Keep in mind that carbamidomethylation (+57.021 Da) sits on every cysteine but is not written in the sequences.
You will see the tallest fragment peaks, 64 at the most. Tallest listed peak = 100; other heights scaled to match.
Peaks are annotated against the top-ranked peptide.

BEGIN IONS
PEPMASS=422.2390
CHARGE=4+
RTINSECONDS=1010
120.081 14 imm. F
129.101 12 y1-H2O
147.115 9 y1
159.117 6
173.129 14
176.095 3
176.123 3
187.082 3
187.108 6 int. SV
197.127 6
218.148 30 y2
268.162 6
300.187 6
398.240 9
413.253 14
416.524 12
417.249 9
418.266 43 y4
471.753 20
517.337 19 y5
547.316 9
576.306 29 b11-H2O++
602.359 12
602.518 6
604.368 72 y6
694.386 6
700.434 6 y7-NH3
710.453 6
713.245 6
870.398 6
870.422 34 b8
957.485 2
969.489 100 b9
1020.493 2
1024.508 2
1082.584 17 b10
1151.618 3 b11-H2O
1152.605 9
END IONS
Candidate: RFVGHTGDVLSVSIAK
Confidence: 0.90
Not ruled out: -
Modifications: none
Monoisotopic mass: 1684.9261 Da
Neutral mass: 1684.927 Da
Order not fixed by the main ion series: R1-D8, S13-I14

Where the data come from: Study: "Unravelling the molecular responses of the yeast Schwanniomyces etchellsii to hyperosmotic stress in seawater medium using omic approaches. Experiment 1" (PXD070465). Recorded for this sample: organism: Schwanniomyces etchellsii; strain: CECT 11406; material: yeast cells. Digestion was done with trypsin. The instrument in this experiment was TripleTOF 6600+.